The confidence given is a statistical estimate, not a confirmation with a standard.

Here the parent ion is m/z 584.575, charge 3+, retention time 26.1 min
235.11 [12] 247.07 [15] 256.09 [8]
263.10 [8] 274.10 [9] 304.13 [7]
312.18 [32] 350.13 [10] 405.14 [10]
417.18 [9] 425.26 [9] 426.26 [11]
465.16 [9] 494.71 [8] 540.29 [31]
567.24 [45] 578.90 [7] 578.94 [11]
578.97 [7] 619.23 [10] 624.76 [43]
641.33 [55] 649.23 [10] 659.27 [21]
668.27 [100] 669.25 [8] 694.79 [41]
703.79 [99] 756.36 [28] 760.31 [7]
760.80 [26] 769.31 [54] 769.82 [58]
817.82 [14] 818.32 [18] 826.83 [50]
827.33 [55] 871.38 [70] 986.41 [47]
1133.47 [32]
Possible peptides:
- VDMASDFDDDTDIHR | 99%
Share of listed intensity explained: 93%
Annotated peaks: 235.11 = internal DF-CO, 247.07 = internal DM, 256.09 = internal ASD-H2O, 263.10 = internal DF, 274.10 = internal ASD, 312.18 = y(2), 405.14 = internal DMAS, 417.18 = b(4), 425.26 = y(3), 465.16 = internal SDFD, 540.29 = y(4), 567.24 = y(9)^2, 578.90 = precursor-NH3^3, 619.23 = b(6), 624.76 = y(10)^2, 641.33 = y(5), 659.27 = y(11)-H2O^2, 668.27 = y(11)^2, 694.79 = y(12)-H2O^2, 703.79 = y(12)^2, 756.36 = y(6), 760.31 = y(13)-H2O^2, 760.80 = y(13)-NH3^2, 769.31 = y(13)^2, 769.82 = y(13)^2 13C, 817.82 = y(14)-H2O^2, 818.32 = y(14)-H2O^2 13C, 826.83 = y(14)^2, 827.33 = y(14)^2 13C, 871.38 = y(7), 986.41 = y(8), 1133.47 = y(9)

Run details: Derived from Flavobacterium sp. F52. Recorded for this sample: strain: DSM2064 (UW101); material: whole cells; medium: minimal A medium with xyloglucan. Protein cleavage by trypsin. Instrument | Orbitrap Fusion.